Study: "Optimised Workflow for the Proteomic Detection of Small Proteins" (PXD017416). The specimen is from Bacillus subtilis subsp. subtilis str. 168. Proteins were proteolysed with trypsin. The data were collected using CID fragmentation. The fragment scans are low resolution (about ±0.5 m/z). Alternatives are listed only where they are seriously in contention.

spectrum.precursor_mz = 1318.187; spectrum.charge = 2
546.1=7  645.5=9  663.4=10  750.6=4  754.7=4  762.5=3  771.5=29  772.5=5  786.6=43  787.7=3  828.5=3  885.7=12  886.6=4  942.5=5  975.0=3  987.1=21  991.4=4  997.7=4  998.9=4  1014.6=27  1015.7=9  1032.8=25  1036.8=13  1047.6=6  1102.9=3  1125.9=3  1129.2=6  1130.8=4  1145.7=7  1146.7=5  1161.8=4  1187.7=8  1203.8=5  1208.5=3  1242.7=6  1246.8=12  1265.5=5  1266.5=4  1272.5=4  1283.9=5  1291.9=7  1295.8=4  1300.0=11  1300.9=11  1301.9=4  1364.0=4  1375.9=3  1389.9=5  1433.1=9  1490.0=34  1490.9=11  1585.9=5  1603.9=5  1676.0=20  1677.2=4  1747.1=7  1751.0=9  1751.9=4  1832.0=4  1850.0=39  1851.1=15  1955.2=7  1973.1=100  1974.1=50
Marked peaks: y19 (1973.1); y19 13C (1974.1); y8 (786.6); b17 (1850.0); y15 (1490.0); y10-H2O (1014.6); y10 (1032.8); y19(2+) (987.1); y16 (1676.0); b17 13C (1851.1); y20(2+) (1036.8); y12 (1246.8); y9 (885.7); b6 (663.4); y10-H2O 13C (1015.7); y14 (1433.1); b6-H2O (645.5); b16 (1751.0); y19-H2O (1955.2); y17 (1747.1); y11 (1145.7); b12-H2O (1242.7); b11 (1203.8); b15 (1603.9); b9-H2O (942.5); b15-H2O (1585.9); b13 (1389.9); y9 13C (886.6); b17-H2O (1832.0); b16 13C (1751.9); y13 (1375.9); y8 13C (787.7)
Top hit: TEYGLVPEAWGGETIFVPLSALTGK
Confidence: 0.99
Elemental formula: C123H187N27O37
Theoretical neutral mass: 2634.3581 Da
Bonds covered: 12 of 24
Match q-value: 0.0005
Protein match: Translation initiation factor IF-2 (infB, P17889)
Precursor neutral mass: 2634.359 Da
Cleavage: one end was not made by the enzyme
Order taken from the database: T1-L5, P7-E8, P18-K25